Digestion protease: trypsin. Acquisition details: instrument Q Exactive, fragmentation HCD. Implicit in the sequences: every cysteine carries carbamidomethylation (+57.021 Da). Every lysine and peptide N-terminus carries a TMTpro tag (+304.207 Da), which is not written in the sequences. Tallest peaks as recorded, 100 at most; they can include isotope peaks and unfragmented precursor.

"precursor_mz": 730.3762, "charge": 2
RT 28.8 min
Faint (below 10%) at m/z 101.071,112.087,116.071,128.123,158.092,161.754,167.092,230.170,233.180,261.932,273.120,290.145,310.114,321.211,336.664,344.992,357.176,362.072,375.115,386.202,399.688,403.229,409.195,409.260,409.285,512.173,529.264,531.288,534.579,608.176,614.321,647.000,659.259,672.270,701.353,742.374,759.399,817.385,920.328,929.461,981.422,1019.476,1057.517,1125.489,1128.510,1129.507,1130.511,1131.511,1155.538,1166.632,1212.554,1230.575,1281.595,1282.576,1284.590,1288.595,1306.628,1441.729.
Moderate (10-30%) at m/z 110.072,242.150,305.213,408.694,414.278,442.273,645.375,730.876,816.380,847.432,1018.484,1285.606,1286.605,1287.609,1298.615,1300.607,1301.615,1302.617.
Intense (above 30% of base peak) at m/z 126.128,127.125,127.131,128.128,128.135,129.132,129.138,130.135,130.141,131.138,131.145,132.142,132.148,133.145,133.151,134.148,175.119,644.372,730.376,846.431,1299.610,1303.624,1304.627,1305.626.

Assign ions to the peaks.
175.119  y1 +R
290.145  y2 +D
403.229  y3 +L
531.288  y4 +Q
644.372  y5 +L
759.399  y6 +D
846.431  y7 +S
1018.484  y9 +GD
442.273  b1 +H
614.321  b3 +GD
701.353  b4 +S
816.380  b5 +D
408.694  b5 2+
929.461  b6 +L
1057.517  b7 +Q
529.264  b7 2+
158.092  y1-NH3
273.120  y2-NH3
386.202  y3-NH3
742.374  y6-NH3
399.688  b5-H2O 2+
414.278  a1
730.376  parent 2+
242.150  int LQ
357.176  int DLQ
375.115  int GDSD
101.071  immonium Q
110.072  immonium H
112.087  immonium R-NH3
305.213  intact tag
126.128  reporter ion
127.125  reporter ion
127.131  reporter ion
128.123  reporter ion
128.128  reporter ion
128.135  reporter ion
129.132  reporter ion
129.138  reporter ion
130.135  reporter ion
130.141  reporter ion
131.138  reporter ion
131.145  reporter ion
132.142  reporter ion
132.148  reporter ion
133.145  reporter ion
133.151  reporter ion
134.148  reporter ion
409.195  b5 2+ 13C
645.375  y5 13C
730.876  parent 2+ 13C
817.385  b5 13C
847.432  y7 13C

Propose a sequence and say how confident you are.
1. HGDSDLQLDR 99%

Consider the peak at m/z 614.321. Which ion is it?
The peak at m/z 614.321 belongs to b3, i.e. the first 3 residues (HGD), charge 1+.

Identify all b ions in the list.
b1, b3, b4, b5, b6 and b7.

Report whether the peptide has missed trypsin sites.
No.